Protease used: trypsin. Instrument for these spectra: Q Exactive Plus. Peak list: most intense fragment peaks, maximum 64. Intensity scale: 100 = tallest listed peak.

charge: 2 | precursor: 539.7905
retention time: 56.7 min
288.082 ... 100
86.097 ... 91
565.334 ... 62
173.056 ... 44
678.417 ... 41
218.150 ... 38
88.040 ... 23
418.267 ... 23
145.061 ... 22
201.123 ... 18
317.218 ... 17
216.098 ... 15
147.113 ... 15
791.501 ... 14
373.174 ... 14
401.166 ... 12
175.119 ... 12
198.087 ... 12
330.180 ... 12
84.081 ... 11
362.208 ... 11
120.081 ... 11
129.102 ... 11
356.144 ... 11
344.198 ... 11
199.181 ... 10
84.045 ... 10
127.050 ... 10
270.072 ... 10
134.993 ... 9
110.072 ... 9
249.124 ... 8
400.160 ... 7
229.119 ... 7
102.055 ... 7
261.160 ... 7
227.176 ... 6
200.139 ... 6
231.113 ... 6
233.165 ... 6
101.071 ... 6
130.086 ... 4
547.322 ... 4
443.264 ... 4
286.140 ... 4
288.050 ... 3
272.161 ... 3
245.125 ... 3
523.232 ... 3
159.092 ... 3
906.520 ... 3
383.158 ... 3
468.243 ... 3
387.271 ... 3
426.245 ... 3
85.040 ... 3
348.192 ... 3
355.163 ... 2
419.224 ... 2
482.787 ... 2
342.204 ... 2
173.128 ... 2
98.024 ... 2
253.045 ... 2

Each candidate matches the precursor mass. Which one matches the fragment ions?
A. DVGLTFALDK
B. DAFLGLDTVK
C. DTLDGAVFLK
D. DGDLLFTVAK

DGDLLFTVAK, option D. Matched b and y ions: 1 for A, 1 for B, 1 for C and 11 for D.

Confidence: 99%
Labelled peaks: imm(K-NH3) (84.081) | imm(L/I) (86.097) | a1 (88.040) | imm(F) (120.081) | y1-H2O (129.102) | y1-NH3 (130.086) | a2 (145.061) | y1 (147.113) | b2 (173.056) | LL-CO internal (199.181) | y2-H2O (200.139) | y2-NH3 (201.123) | y2 (218.150) | LL internal (227.176) | DL internal (229.119) | FT-H2O internal (231.113) | LF-CO internal (233.165) | FT internal (249.124) | LF internal (261.160) | b3-H2O (270.072) | TVA internal (272.161) | GDL internal (286.140) | b3 (288.082) | y3 (317.218) | FTV-H2O internal (330.180) | DLL internal (342.204) | LFT-H2O internal (344.198) | FTV internal (348.192) | LFT internal (362.208) | a4 (373.174) | b4-H2O (383.158) | b4 (401.166) | y4 (418.267) | y5-H2O (547.322) | y5 (565.334) | y6 (678.417) | y7 (791.501) | y8 (906.520)